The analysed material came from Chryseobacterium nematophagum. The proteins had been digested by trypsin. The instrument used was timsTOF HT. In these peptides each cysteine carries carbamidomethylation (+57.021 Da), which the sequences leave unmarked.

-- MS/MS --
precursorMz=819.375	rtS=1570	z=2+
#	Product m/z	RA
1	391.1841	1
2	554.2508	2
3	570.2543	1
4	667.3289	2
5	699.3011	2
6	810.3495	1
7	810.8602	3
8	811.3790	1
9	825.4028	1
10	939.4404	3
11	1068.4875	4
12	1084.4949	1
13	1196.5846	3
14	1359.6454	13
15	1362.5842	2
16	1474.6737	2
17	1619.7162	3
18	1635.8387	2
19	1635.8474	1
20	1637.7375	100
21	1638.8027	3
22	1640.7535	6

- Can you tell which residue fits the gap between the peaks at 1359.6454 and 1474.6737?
  The distance between the peaks is 115.0283, which fits the residue mass of aspartate (D), 115.0269.

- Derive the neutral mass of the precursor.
  1636.735 Da = 2 × (m/z − 1.00728).

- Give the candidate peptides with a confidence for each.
  YDYKENSALYDEK, probability 99%

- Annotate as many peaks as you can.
  391.1841 y3 | 554.2508 y4 | 570.2543 b4 | 667.3289 y5 | 699.3011 b5 | 810.8602 p-NH3++ | 825.4028 y7 | 939.4404 y8 | 1068.4875 y9 | 1084.4949 b9 | 1196.5846 y10 | 1359.6454 y11 | 1362.5842 b11 | 1474.6737 y12 | 1637.7375 p

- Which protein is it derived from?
  Uncharacterized protein (D1632_16755, A0A3M7L7H2), residues 32 to 44; it is shared, with other genes numbering 1.